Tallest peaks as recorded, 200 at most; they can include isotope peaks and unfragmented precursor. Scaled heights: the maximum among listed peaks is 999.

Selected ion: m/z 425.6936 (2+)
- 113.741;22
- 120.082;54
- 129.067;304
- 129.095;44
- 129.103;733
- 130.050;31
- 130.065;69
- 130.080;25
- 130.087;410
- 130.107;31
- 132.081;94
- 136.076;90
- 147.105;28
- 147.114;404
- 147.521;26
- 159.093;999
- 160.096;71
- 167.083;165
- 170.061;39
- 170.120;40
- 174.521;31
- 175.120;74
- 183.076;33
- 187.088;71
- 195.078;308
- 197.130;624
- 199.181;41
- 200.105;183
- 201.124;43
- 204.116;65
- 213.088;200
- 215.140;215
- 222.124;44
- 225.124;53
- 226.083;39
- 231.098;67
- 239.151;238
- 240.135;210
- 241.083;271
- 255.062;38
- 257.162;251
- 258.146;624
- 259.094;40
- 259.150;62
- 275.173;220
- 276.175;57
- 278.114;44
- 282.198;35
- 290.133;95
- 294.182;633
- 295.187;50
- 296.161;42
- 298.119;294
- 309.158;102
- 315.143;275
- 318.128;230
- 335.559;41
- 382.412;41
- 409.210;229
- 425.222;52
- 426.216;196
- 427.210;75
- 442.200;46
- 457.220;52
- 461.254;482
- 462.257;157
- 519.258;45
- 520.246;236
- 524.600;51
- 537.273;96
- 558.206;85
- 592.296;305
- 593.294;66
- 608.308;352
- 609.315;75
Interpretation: EEMWQK (prob. 0.95)
Modified residues: none; Formula: C37H55N9O12S; Theoretical neutral mass: 849.3691 Da; Neutral mass: 849.373 Da
Fragment annotation: {"129.103": "y1-H2O", "130.087": "y1-NH3", "147.114": "y1", "159.093": "imm. W", "160.096": "imm. W M+1", "231.098": "a2", "241.083": "b2-H2O", "257.162": "y2-H2O", "258.146": "y2-NH3", "259.094": "b2", "259.150": "y2-NH3 M+1", "275.173": "y2", "276.175": "y2 M+1", "461.254": "y3", "462.257": "y3 M+1", "558.206": "b4-H2O", "592.296": "y4", "593.294": "y4 M+1"}

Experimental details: organism=Homo sapiens. Peptide fragmentation: HCD.